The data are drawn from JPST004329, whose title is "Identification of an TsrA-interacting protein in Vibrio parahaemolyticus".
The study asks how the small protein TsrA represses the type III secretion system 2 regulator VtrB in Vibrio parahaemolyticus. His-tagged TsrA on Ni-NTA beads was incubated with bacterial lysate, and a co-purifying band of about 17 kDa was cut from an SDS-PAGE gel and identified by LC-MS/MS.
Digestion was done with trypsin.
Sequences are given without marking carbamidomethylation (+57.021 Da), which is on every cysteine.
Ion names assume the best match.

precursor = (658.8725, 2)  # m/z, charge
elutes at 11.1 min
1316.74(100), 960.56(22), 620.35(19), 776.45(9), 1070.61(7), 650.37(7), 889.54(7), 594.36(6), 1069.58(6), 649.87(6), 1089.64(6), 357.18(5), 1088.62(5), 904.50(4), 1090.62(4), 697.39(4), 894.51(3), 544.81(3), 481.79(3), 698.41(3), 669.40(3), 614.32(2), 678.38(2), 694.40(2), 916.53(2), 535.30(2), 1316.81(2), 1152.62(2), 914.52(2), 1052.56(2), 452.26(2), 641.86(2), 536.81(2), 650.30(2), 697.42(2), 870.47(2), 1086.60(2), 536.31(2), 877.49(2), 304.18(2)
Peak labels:
620.35 y6
776.45 y7
889.54 y8
960.56 y9
1088.62 y10
544.81 y10²⁺
594.36 y11²⁺
357.18 b3
697.39 b6
1069.58 b10
535.30 b10²⁺
1070.61 y10-H2O
536.31 y10-NH3²⁺
904.50 b9-H2O
1052.56 b10-NH3
1152.62 b11-H2O
669.40 a6
649.87 precursor-H2O²⁺
650.37 precursor-NH3²⁺
1316.74 precursor
536.81 y10-NH3²⁺ 13C
What it could be:
1) EVQALRPGAFTK	confident, 99%
Precursor error: +4.3 ppm
Cleavages seen: 7 of 11
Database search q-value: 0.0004
Order not fixed by the main ion series: P7-F10, T11-K12